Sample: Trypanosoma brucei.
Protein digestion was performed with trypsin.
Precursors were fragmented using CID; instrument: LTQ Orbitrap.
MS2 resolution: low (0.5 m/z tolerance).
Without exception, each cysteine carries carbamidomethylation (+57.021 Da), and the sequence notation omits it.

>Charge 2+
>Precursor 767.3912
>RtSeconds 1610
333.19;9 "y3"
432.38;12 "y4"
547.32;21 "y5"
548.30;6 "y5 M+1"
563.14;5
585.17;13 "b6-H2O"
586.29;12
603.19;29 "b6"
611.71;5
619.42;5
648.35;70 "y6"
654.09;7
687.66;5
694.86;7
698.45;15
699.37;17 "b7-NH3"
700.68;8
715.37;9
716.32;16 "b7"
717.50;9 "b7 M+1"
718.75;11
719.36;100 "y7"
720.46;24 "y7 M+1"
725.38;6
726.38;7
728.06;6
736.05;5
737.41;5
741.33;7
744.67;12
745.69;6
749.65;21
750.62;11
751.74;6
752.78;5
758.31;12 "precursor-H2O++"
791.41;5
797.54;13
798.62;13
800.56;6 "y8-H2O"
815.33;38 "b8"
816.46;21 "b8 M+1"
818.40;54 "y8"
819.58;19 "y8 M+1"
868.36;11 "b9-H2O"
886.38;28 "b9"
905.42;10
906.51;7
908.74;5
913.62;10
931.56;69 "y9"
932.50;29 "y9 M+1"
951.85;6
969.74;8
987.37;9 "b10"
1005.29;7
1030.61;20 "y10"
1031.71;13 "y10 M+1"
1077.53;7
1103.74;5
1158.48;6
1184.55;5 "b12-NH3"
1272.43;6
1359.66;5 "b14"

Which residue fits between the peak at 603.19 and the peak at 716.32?
Gap of 113.13 observed, consistent with residue mass 113.08 for leucine or isoleucine (L/I).

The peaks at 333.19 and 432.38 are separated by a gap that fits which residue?
Difference 99.19, in line with valine (V) (residue mass 99.07).

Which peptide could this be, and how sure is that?
SGACQVLVATDVASR
Confidence: very strong